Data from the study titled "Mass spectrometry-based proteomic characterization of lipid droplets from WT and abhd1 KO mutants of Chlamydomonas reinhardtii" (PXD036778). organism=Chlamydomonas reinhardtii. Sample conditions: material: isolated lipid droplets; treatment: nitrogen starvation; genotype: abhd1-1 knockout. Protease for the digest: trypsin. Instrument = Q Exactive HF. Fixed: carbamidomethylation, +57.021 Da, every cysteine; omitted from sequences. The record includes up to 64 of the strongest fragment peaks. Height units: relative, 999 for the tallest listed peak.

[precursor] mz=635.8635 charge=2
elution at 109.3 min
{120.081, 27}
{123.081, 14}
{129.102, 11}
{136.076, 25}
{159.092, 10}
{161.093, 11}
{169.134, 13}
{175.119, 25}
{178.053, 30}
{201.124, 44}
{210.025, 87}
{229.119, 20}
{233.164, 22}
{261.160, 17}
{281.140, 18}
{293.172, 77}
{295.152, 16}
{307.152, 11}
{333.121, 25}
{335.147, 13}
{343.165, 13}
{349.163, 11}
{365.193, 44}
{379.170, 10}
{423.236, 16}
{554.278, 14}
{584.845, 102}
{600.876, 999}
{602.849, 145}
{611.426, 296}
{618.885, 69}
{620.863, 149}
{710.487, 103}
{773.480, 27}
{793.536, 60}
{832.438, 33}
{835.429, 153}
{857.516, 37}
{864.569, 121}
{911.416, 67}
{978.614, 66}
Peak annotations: y1 +R (175.119); y5 (611.426); y6 +V (710.487); y7 +M[Oxidation] (857.516); b2 +DI (229.119); b3 +N (343.165); y7-CH4SO (793.536); y8-CH4SO (864.569); y9-CH4SO (978.614); a2 (201.124)
Possible peptides: {"DINAM[Oxidation]VPLIIR": 0.99}
Precursor mass error: +0.7 ppm; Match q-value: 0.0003; Protein's organism: Chlamydomonas reinhardtii; Precursor neutral mass: 1269.712 Da; Residues the ladder does not order: D1-I2, P7-I10